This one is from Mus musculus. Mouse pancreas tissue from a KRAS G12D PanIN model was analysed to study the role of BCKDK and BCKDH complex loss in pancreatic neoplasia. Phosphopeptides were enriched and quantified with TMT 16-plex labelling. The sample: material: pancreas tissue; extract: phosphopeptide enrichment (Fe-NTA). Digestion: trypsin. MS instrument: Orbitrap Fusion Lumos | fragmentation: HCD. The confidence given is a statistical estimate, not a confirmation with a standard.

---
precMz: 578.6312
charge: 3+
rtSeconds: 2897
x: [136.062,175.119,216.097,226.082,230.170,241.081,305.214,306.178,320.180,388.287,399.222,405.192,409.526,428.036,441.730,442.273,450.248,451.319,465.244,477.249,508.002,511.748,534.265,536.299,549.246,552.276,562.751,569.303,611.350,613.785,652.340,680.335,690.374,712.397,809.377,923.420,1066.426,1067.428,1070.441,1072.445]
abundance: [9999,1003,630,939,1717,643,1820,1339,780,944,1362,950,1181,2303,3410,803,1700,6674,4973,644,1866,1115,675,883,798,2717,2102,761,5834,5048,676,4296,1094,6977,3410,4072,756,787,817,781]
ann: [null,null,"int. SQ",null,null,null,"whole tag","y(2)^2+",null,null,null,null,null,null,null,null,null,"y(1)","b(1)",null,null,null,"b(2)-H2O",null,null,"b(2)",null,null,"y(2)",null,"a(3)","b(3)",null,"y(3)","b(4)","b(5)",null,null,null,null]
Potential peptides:
* [TMTpro]-C[Carbamidomethyl]SQENVTC[Carbamidomethyl]K[TMTpro]: confident, 99%
Mods: a TMTpro tag on the N-terminus, carbamidomethylation on C1, carbamidomethylation on C8 and a TMTpro tag on K9; Chemical formula: C58[13C]14H122N16[15N]4O24S2; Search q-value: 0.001; Precursor neutral mass: 1732.872 Da; Peptide ends: one end was not made by the enzyme